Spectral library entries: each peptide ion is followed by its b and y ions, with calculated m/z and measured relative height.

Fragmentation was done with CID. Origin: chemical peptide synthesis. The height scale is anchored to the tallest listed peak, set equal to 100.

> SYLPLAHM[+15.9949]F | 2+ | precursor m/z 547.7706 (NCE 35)
166.086[2%] <y1>
251.103[40%] <b2>
313.122[1%] <y2>
364.187[34%] <b3>
366.181[10%] <y6²⁺>
422.723[24%] <y7²⁺>
450.181[7%] <y3>
461.239[2%] <b4>
465.231[4%] <b8²⁺>
504.255[1%] <y8²⁺>
521.218[4%] <y4>
574.324[2%] <b5>
634.302[1%] <y5>
645.361[4%] <b6>
731.354[100%] <y6>
782.420[1%] <b7>
844.439[17%] <y7>
929.455[3%] <b8>

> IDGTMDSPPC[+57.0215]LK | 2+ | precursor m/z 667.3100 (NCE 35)
229.118[7%] <b2>
260.197[5%] <y2>
351.186[5%] <y6²⁺>
387.187[16%] <b4>
420.228[3%] <y3>
474.220[3%] <y8²⁺>
517.280[13%] <y4>
518.228[11%] <b5>
553.254[16%] <y10²⁺>
610.768[10%] <y11²⁺>
614.333[100%] <y5>
633.255[26%] <b6>
701.365[64%] <y6>
720.287[20%] <b7>
816.392[72%] <y7>
817.340[13%] <b8>
947.432[61%] <y8>
1048.480[8%] <y9>
1074.423[7%] <b10>
1105.502[28%] <y10>
1187.507[13%] <b11>
1220.529[7%] <y11>

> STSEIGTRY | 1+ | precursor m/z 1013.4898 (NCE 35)
338.182[3%] <y2>
405.162[8%] <b4>
496.251[8%] <y4>
518.246[5%] <b5>
609.336[100%] <y5>
738.378[5%] <y6>
825.410[11%] <y7>
832.416[71%] <b8>

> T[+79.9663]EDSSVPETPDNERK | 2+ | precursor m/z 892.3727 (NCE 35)
303.214[5%] <y2>
432.257[1%] <y3>
494.738[4%] <y8²⁺>
513.123[3%] <b4>
543.265[10%] <y9²⁺>
546.299[15%] <y4>
592.799[4%] <y10²⁺>
636.315[5%] <y11²⁺>
661.326[1%] <y5>
679.831[69%] <y12²⁺>
699.223[5%] <b6>
737.344[29%] <y13²⁺>
758.379[19%] <y6>
796.276[1%] <b7>
801.866[31%] <y14²⁺>
819.320[1%] <b14²⁺>
859.427[16%] <y7>
988.469[2%] <y8>
1026.366[1%] <b9>
1085.522[100%] <y9>
1184.591[4%] <y10>
1238.446[2%] <b11>
1271.623[1%] <y11>
1358.655[1%] <y12>